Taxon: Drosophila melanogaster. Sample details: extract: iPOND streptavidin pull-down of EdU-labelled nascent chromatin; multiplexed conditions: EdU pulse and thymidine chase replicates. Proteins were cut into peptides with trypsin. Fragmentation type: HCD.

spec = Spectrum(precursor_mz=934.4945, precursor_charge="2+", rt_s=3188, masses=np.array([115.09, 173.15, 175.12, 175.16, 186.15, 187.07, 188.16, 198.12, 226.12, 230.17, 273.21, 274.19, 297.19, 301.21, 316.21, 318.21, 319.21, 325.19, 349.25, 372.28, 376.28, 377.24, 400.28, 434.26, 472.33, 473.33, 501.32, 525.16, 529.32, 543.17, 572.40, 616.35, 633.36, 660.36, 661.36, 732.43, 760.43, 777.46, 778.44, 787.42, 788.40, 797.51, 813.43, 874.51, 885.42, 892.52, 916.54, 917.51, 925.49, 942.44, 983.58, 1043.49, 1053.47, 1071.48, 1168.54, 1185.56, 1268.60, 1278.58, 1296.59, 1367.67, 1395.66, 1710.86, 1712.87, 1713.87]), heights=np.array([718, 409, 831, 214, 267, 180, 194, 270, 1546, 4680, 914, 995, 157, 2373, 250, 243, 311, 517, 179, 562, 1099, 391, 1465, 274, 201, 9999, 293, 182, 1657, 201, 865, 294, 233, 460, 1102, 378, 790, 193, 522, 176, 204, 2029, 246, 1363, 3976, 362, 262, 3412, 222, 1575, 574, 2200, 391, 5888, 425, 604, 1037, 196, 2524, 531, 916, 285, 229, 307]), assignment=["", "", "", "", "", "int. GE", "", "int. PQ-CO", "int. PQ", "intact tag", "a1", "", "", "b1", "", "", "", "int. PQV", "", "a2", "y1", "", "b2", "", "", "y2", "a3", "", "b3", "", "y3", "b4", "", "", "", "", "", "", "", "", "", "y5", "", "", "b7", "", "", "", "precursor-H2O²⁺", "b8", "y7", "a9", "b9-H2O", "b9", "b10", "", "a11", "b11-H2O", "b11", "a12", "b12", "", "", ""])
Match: [TMT6plex]-AVESN[Ammonia-loss]GDGEPQVPK[TMT6plex]
Est. probability: 50%
Other candidates: none of these 50%
Measured neutral mass: 1866.974 Da